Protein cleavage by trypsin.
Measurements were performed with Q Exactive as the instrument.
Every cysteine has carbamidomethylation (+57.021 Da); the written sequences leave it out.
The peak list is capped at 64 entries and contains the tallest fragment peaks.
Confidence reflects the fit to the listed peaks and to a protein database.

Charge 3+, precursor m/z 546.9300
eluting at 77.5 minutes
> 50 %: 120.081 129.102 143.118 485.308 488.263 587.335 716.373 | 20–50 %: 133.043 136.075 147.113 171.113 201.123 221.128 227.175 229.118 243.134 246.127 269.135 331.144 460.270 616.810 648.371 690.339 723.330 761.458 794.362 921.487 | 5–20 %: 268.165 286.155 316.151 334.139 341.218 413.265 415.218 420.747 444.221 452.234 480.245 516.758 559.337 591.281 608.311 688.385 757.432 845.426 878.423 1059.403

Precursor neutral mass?
It is 1637.768 Da, since (m/z − 1.00728) × 3 gives that value.

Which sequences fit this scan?
* RMSIVEEADQFGEK (0.99)

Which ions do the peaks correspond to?
y1 = 147.113, y4 = 480.245, y5 = 608.311, y6 = 723.330, y7 = 794.362, b4 = 488.263, b5 = 587.335, b6 = 716.373, b7 = 845.426, y1-H2O = 129.102, y3-NH3 = 316.151, y5-NH3 = 591.281, a4 = 460.270, a5 = 559.337, a6 = 688.385, int. FGE = 334.139, imm(F) = 120.081

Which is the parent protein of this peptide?
Alpha-1,4 glucan phosphorylase (pygl-1, Q9N5U1), residues 462 to 475.